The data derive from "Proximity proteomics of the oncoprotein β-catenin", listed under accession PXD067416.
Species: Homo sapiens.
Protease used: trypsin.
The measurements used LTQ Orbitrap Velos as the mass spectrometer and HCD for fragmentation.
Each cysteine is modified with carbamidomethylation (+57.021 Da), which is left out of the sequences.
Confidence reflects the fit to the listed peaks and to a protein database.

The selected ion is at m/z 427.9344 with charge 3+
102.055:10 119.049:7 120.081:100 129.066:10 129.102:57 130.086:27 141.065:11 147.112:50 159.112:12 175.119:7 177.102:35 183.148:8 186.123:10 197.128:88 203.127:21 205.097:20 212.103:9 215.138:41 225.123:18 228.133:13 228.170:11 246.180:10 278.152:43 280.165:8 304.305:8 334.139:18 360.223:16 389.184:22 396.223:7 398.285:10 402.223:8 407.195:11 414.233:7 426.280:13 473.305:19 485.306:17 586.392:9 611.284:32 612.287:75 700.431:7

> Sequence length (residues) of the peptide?
The peptide has 12 residues.

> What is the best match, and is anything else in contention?
VKVSAPNLLNVK (near certain, 99%)

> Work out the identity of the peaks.
y1-H2O at 129.102 | y1-NH3 at 130.086 | y1 at 147.112 | b2 at 228.170 | y2 at 246.180 | y3 at 360.223 | y4 at 473.305 | b5 at 485.306 | y5 at 586.392 | y6 at 700.431

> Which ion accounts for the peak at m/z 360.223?
Identity of m/z 360.223: y3 - the last 3 residues (NVK), charge 1+.